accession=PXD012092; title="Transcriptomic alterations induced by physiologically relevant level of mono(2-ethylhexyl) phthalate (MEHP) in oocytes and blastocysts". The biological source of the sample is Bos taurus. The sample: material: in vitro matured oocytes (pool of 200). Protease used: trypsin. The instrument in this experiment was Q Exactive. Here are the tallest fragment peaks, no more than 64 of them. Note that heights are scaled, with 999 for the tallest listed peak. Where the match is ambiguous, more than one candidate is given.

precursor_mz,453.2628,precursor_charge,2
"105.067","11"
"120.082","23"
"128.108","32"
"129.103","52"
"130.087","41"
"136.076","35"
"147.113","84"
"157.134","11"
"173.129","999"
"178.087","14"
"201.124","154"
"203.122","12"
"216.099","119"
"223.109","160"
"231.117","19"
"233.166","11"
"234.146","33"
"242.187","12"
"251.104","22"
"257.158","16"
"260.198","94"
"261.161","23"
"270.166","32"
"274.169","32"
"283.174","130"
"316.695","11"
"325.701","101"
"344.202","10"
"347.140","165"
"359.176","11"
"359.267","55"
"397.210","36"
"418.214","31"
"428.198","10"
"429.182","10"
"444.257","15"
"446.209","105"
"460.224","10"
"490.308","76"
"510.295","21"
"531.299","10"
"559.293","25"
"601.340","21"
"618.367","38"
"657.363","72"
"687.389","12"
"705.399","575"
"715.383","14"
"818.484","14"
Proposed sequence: SLSQMVLK - confident
Molecular formula: C39H72N10O12S
Mass error: +6.5 ppm
Bonds covered: 7 of 7
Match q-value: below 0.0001
Source protein: Protein-arginine deiminase (PADI6, A0AAA9TGP5)
Location: 178-185
Taxon: Bos taurus
Neutral mass: 904.511 Da
Fragment assignments: y1-H2O (129.103) | y1-NH3 (130.087) | y1 (147.113) | a2 (173.129) | b2 (201.124) | int(MV-CO) (203.122) | int(SQ) (216.099) | int(MV) (231.117) | y2-H2O (242.187) | y2 (260.198) | y6-H2O²⁺ (344.202) | int(SQM) (347.140) | int(QMV) (359.176) | y3 (359.267) | precursor-H2O²⁺ (444.257) | int(SQMV) (446.209) | int(LSQM) (460.224) | y4 (490.308) | y5-NH3 (601.340) | y5 (618.367) | y6-H2O (687.389) | y6 (705.399) | y7 (818.484)